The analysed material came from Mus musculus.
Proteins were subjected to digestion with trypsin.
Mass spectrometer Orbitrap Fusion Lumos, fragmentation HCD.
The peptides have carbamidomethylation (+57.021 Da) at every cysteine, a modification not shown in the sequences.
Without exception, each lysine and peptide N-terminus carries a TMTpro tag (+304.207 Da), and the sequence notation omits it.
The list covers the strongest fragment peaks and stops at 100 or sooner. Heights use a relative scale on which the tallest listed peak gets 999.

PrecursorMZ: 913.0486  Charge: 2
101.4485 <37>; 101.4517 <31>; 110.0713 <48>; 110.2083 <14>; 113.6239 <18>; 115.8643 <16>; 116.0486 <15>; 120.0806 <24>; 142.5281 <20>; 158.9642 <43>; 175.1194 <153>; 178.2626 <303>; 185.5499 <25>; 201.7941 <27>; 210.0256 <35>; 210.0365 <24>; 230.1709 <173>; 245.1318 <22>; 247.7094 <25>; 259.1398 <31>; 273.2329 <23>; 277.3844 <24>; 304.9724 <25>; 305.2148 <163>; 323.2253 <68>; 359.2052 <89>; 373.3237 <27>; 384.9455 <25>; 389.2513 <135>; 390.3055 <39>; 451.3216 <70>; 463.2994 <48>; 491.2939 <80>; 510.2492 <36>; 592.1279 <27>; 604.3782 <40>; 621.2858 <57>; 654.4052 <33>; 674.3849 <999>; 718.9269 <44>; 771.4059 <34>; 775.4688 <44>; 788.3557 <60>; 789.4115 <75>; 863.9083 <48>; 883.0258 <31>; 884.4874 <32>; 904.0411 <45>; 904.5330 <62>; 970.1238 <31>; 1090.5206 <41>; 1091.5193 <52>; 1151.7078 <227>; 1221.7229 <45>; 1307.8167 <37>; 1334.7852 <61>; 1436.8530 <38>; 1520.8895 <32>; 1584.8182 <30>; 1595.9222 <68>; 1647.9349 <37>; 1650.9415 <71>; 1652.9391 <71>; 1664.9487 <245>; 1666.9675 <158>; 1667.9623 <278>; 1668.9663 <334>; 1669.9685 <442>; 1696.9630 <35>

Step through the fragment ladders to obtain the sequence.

Precursor: m/z 913.0486; charge: 2+; neutral mass: 1824.083 Da.

The y ions, taken from the C-terminus, build up from water plus a proton (19.018):
y1 175.1194: +156.1016 = R
y3 389.2513: +214.1319 = a gap (could be L/I + T, in either order)
y? 674.3849: +285.1336 = a gap (could be E + R, or V + W, in either order)
y? 789.4115: +115.0266 = D
y? 1221.7229: +432.3114 = K(+304.21)
What remains between the final y ion and the whole peptide (MH+)? 603.37 = a gap (could be L/I + W, after taking off the terminal +304.21, in either order)

b series, read from the N-terminus, starting from a proton (1.007):
b1 491.2939: +490.2866 = W with the terminal +304.21
b2 604.3782: +113.0843 = L/I
b4 1151.7078: +547.3296 = a gap (could be D + K(+304.21), in either order)
b? 1307.8167: +156.1089 = a gap (could be R, or G + V, in either order)
b? 1436.8530: +129.0363 = E
What is left from the last b ion to MH+ less water: 370.23 = residues left unassigned

So far the sequence reads WLKD(156.1089 Da)E(214.1319 Da)R, with masses in place of the unread parts. L = Leu or Ile.

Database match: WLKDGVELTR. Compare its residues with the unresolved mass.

- GV: calculated 156.090, observed 156.1089
- LT: calculated 214.132, observed 214.1319
Peptide mass: 1824.075 Da (calculated).

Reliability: 0.99
Fragment annotation: 175.1194 y1, 389.2513 y3, 674.3849 y6, 789.4115 y7, 1221.7229 y8, 1334.7852 y9, 491.2939 b1, 604.3782 b2, 1151.7078 b4, 1307.8167 b6, 654.4052 b6++, 1436.8530 b7, 718.9269 b7++, 775.4688 b8++, 259.1398 y2-NH3, 771.4059 y7-H2O, 463.2994 a1, 904.0411 prec-H2O++, 904.5330 prec-NH3++, 305.2148 whole tag